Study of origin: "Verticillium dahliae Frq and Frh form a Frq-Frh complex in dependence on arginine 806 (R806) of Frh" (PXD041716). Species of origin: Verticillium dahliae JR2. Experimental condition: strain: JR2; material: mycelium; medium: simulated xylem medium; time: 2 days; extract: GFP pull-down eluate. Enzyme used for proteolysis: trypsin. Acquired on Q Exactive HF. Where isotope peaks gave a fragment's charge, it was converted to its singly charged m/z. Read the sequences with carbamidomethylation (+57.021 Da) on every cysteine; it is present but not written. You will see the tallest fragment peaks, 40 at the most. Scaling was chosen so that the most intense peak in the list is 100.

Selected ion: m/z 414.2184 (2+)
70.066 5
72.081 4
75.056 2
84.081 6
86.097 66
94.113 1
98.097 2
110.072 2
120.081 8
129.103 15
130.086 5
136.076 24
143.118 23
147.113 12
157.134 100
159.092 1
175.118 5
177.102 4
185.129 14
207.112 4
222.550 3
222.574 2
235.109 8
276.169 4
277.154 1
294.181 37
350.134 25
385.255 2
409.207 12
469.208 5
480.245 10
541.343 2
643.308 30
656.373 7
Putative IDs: {"AIYADFK": "very strong, 99%"}
Mods: none; Elemental formula: C40H58N8O11; Calculated monoisotopic mass: 826.4225 Da; Share of listed intensity explained: 85%; Bond coverage: 5 of 6; Protein match: STI1 domain-containing protein (BJF96_g9530, A0A2J8DBF0); Protein positions: 323-329; Organism: Verticillium dahliae; Precursor neutral mass: 826.422 Da
Peak annotations: 147.113: y1 | 294.181: y2 | 409.207: y3 | 480.245: y4 | 643.308: y5 | 185.129: b2 | 129.103: y1-H2O | 130.086: y1-NH3 | 276.169: y2-H2O | 277.154: y2-NH3 | 157.134: a2 | 207.112: int(YA-CO) | 235.109: int(YA) | 350.134: int(YAD) | 84.081: imm. K-NH3 | 86.097: imm. L/I | 120.081: imm. F | 136.076: imm. Y